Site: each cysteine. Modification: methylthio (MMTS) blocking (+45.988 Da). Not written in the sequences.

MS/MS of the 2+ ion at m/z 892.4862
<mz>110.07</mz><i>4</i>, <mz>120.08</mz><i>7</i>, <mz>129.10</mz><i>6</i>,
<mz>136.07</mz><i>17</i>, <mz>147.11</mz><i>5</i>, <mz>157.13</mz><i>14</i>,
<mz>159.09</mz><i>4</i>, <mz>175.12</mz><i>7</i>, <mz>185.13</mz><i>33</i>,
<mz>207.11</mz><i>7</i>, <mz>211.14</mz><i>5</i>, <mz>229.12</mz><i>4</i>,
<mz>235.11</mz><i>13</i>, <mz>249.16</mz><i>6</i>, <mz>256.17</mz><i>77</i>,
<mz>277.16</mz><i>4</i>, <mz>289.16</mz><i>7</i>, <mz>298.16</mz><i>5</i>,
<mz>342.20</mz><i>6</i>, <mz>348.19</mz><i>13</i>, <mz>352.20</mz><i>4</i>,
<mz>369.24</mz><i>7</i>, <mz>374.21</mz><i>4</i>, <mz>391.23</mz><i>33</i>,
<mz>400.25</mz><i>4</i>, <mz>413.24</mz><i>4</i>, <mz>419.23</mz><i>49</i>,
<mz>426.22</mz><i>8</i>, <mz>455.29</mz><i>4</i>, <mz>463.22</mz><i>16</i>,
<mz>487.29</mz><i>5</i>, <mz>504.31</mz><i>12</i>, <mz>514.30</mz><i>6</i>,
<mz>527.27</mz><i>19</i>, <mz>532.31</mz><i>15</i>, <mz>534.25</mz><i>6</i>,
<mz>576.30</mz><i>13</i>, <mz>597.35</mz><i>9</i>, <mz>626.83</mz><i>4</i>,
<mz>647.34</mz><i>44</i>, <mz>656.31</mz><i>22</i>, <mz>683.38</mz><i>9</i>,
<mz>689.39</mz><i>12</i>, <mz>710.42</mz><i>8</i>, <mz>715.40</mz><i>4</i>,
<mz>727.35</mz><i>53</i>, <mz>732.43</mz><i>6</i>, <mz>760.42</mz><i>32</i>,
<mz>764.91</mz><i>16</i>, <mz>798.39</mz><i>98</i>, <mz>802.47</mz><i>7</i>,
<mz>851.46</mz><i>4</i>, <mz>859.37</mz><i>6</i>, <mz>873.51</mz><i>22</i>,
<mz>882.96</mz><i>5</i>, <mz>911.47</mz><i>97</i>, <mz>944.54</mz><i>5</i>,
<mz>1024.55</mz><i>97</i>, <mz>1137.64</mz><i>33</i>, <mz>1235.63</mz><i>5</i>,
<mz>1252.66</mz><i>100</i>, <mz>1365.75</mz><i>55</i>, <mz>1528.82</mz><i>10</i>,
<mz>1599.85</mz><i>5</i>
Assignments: 175.12 [y(1) +R], 289.16 [y(2) +N], 426.22 [y(3) +H], 527.27 [y(4) +T], 656.31 [y(5) +E], 727.35 [y(6) +A], 798.39 [y(7) +A], 911.47 [y(8) +L], 1024.55 [y(9) +L], 1137.64 [y(10) +I], 1252.66 [y(11) +D], 626.83 [y(11)^2], 1365.75 [y(12) +I], 683.38 [y(12)^2], 1528.82 [y(13) +Y], 764.91 [y(13)^2], 1599.85 [y(14) +A], 185.13 [b(2) +AL], 256.17 [b(3) +A], 419.23 [b(4) +Y], 532.31 [b(5) +I], 647.34 [b(6) +D], 760.42 [b(7) +I], 873.51 [b(8) +L], 1235.63 [y(11)-NH3], 514.30 [b(5)-H2O], 157.13 [a(2)], 732.43 [a(7)], 229.12 [int ID], 249.16 [int YI-CO], 277.16 [int YI], 342.20 [int IDI], 348.19 [int LAY], 455.29 [int IDIL], 463.22 [int AYID], 110.07 [H immonium], 136.07 [Y immonium]
Sequences that fit:
* ALAYIDILLAAETHNR | 0.99
Chemical formula: C80H130N22O24
Precursor error: -2.8 ppm
Bonds covered: 14 of 15
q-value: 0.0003
Taxon: Heligmosomoides polygyrus
Residues whose order the peaks leave open: A1-L2

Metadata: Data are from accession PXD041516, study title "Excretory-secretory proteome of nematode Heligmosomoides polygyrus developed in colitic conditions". The sample was obtained from Heligmosomoides polygyrus bakeri. Sample conditions: material: excretory-secretory products; time: L4 stage (6 days post infection). The digest was prepared with trypsin. Data acquired on LTQ Orbitrap Elite.